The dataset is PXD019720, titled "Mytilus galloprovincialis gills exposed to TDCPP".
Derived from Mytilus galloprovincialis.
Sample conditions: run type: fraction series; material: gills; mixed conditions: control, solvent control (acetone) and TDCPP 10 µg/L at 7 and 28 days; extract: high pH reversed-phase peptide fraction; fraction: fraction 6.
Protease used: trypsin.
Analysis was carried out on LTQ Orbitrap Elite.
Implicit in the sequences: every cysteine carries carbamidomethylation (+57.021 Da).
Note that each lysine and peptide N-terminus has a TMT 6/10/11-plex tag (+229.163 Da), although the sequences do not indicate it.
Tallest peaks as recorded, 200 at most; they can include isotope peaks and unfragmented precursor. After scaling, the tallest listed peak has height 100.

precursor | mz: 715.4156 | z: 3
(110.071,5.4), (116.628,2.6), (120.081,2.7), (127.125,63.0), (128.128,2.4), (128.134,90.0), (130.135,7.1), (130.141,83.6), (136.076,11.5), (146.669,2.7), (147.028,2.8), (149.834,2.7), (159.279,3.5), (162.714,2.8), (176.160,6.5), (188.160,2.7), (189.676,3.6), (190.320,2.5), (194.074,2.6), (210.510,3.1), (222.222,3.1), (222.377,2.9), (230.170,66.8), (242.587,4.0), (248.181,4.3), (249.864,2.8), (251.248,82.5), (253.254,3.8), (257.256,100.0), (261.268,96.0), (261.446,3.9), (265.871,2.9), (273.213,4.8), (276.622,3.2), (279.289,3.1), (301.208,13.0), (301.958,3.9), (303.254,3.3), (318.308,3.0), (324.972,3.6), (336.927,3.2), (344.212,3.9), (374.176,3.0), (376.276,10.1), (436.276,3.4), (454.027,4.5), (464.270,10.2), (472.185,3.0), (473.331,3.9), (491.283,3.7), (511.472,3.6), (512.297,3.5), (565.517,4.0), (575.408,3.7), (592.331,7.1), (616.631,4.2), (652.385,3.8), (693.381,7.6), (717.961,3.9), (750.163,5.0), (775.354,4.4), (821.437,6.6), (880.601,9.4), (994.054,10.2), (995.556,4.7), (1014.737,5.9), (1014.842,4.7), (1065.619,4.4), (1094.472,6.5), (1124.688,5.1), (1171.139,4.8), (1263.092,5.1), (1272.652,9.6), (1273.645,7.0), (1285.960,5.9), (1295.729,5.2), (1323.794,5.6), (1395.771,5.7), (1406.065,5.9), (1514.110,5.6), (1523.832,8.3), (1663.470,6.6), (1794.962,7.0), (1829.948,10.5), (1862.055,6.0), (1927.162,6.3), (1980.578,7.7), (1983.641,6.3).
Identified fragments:
120.08,immonium F
127.13,reporter ion
128.13,reporter ion
128.13,reporter ion
130.14,reporter ion
130.14,reporter ion
136.08,immonium Y
230.17,intact tag
273.21,a1+
301.21,b1+
376.28,y1+
436.28,a2+
464.27,b2+
592.33,b3+
693.38,b4+
821.44,b5+
880.60,y3+
1323.79,y7+
Candidate: AYQTQTVNEFKK
Estimated confidence: 0.90
Elemental formula: C89[13C]12H161N20[15N]3O27
From protein: Ubiquitin carboxyl-terminal hydrolase 47 (MGAL_10B087669, A0A8B6CI02)
Species: Mytilus galloprovincialis
Observed mass: 2143.225 Da